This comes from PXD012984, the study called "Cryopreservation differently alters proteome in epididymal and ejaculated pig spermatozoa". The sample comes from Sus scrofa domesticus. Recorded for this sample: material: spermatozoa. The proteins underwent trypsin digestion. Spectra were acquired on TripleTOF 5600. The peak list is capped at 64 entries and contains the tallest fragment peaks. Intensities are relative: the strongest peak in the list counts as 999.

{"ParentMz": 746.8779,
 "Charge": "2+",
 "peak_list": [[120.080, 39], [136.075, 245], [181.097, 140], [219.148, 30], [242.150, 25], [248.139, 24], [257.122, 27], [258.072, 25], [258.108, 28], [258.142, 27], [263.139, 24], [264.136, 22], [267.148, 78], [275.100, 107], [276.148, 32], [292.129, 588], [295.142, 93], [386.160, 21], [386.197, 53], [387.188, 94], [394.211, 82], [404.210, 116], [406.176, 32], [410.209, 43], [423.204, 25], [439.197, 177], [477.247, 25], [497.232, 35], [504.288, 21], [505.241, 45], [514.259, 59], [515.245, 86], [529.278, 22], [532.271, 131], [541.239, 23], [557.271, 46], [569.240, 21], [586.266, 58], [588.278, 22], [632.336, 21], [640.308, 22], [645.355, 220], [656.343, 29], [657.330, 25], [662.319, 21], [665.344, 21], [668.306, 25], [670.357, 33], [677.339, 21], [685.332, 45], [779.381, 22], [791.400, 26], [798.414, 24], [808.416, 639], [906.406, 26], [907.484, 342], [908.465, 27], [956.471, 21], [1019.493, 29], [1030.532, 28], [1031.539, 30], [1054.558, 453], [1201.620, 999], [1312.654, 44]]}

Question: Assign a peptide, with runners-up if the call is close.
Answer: YQFFVYLQQEK [99%]

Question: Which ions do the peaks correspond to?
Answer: y3 404.21, y4 532.27, y5 645.36, y6 808.42, y7 907.48, y8 1054.56, y9 1201.62, y10^2+ 665.34, b2 292.13, b3 439.20, b4 586.27, b5 685.33, y2-18 258.14, y3-17 387.19, y4-18 514.26, y4-17 515.25, y6-17 791.40, y10-17 1312.65, y10-18^2+ 656.34, b2-17 275.10, b4-17 569.24, b5-17 668.31, a2 264.14, int(LQ) 242.15, int(QQ) 257.12, int(QE) 258.11, int(VY) 263.14, int(FF-28) 267.15, int(FF) 295.14, int(FFV) 394.21, int(FVY) 410.21, int(QFF) 423.20, int(FFVY) 557.27, Imm-F 120.08, Imm-Y 136.08

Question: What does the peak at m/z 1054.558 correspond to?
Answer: m/z 1054.558 is y8: the last 8 residues (FVYLQQEK), charge 1+.

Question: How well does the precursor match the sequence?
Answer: Taking 746.8772 as the calculated m/z, the error equals +1.0 ppm.